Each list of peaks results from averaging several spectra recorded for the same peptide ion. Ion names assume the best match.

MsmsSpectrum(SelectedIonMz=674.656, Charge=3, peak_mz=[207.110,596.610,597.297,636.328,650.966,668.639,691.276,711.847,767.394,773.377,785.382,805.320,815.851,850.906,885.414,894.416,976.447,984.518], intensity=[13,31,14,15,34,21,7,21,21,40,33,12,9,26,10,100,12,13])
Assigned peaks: a2 = 207.110, y15+++ = 596.610, y5 = 636.328, y16+++ = 650.966, parent-H2O+++ = 668.639, y12++ = 711.847, y6 = 773.377, y13++ = 785.382, y14++ = 850.906, y15-H2O++ = 885.414, y15++ = 894.416
Match: AYSMFSHTNPLHQDVFK (confidence 90%)
PTMs: none | Molecular formula: C92H132N24O26S | Monoisotopic mass: 2020.9465 Da | Share of listed intensity explained: 79% | Backbone bonds with an ion: 7 of 16

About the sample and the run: Sample from Zea mays. The data were collected using CID fragmentation.